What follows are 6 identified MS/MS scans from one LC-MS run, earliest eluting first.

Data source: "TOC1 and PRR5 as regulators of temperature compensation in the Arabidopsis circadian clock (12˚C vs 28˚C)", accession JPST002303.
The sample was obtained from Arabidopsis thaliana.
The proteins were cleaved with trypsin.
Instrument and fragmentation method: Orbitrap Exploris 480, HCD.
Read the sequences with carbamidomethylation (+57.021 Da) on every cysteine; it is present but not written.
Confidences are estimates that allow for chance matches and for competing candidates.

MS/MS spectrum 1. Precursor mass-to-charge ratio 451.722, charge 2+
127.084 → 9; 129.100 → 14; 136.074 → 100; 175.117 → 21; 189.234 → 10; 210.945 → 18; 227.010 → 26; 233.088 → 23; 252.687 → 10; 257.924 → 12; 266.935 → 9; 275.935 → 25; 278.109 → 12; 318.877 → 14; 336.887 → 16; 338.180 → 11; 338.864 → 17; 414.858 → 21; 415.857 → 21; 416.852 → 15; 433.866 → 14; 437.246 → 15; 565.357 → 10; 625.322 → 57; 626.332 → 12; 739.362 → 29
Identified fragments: y1 +R = 175.117, y2 +Y = 338.180, y3 +V = 437.246, y5 +ST = 625.322, y6 +N = 739.362, b2 +YN = 278.109, imm(Y) = 136.074
Assignment: YNSTVYR (confidence 99%)

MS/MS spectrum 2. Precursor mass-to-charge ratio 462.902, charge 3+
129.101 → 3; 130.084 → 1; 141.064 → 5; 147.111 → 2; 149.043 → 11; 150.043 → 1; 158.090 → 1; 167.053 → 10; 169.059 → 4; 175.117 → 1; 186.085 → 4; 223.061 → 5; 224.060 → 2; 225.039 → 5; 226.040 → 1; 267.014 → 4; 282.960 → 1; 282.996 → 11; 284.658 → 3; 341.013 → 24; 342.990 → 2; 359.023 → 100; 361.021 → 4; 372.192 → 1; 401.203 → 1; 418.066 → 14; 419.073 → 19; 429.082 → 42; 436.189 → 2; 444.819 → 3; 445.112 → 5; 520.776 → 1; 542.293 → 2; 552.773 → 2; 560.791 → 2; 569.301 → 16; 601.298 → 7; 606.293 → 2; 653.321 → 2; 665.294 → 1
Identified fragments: y1 +R = 175.117, y3 +NM[Oxidation] = 436.189, y5 +GL = 606.293, y10++ = 552.773, y11++ +P = 601.298, y11+++ = 401.203, b2 +AN = 186.085, y3-CH4SO = 372.192, y5-CH4SO = 542.293, y10-CH4SO++ = 520.776, y11-CH4SO++ = 569.301, b2-NH3 = 169.059, b7-NH3 = 665.294, a2 = 158.090
Assignment: ANPGREGVGLNM[Oxidation]R (confidence 90%)

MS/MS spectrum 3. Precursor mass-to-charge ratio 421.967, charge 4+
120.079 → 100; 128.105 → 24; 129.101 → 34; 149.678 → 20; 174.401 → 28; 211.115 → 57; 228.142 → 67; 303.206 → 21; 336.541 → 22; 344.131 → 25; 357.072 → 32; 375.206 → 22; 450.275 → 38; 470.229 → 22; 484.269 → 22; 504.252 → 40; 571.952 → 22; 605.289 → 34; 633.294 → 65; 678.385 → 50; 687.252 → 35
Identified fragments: y2 +RK = 303.206, y3 +F = 450.275, y5 +DL = 678.385, y7++ +NM[Oxidation] = 470.229, b2 +AR = 228.142, b3 +F = 375.206, b4 +E = 504.252, b5 +E = 633.294, y1-H2O = 129.101, b2-NH3 = 211.115, imm(F) = 120.079
Assignment: ARFEELNM[Oxidation]DLFRK (confidence 90%)

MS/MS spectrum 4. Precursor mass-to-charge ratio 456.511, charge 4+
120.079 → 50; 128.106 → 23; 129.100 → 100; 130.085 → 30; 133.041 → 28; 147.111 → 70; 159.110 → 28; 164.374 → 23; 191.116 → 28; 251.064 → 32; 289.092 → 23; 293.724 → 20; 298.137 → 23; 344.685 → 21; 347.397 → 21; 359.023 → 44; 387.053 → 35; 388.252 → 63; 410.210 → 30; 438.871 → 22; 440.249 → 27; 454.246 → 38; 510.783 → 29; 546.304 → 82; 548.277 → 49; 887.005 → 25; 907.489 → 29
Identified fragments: y1 +K = 147.111, y3++ +GL = 159.110, y4 +A = 388.252, y5 +C = 548.277, b8 = 907.489, b8++ = 454.246, b9++ +I = 510.783, b10++ +A = 546.304, y1-H2O = 129.100, y1-NH3 = 130.085, internal-CAG = 289.092, imm(C(cam)) = 133.041
Assignment: KIVSLDNHIALACAGLK (confidence 90%)

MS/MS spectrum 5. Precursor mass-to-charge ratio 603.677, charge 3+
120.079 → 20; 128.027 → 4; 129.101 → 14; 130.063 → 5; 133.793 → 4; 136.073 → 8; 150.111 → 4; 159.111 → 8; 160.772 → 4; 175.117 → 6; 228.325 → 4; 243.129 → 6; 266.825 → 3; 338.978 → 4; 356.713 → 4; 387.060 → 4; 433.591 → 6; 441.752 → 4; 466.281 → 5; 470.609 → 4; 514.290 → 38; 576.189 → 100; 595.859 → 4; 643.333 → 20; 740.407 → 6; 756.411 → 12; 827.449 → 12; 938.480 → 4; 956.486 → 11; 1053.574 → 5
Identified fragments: y1 +R = 175.117, y4 +PLE = 514.290, y5 +E = 643.333, y6 +I = 756.411, y7 +A = 827.449, y8 +E = 956.486, b9 = 1053.574, y8-H2O = 938.480
Assignment: QLKQELLEAIEPLER (confidence 90%)

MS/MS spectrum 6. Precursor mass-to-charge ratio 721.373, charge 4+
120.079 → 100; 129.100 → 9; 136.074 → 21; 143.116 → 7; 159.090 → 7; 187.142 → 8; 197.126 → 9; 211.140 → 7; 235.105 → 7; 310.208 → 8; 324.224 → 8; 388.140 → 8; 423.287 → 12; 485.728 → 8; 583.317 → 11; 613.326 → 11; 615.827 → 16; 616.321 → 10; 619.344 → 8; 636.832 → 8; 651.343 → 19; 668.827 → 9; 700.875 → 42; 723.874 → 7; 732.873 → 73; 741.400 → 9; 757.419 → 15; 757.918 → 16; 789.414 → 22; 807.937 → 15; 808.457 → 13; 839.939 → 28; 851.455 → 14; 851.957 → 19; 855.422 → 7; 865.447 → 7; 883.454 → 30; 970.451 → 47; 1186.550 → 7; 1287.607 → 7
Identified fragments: y10++ = 615.827, y11++ +A = 651.343, y12++ +Y = 732.873, y13++ +L = 789.414, y14++ +T = 839.939, y15++ +S = 883.454, b2 +VP = 197.126, b3 +I = 310.208, b4 +I = 423.287, b5 +C = 583.317, b8 +TGN = 855.422, b9 +D = 970.451, y1-H2O = 129.100, y11-CH4SO++ = 619.344, y12-CH4SO++ = 700.875, y12-H2O++ = 723.874, y13-CH4SO++ = 757.419, y14-CH4SO++ = 807.937, y15-CH4SO++ = 851.455, internal-PI = 211.140, internal-FS = 235.105, internal-PII = 324.224, internal-TGND = 388.140, imm(F) = 120.079, imm(Y) = 136.074, y13-CH4SO++ iso1 = 757.918, y15-CH4SO++ iso1 = 851.957
Assignment: VPIICTGNDFSTLYAPLIRDGRM[Oxidation]EK (confidence 90%)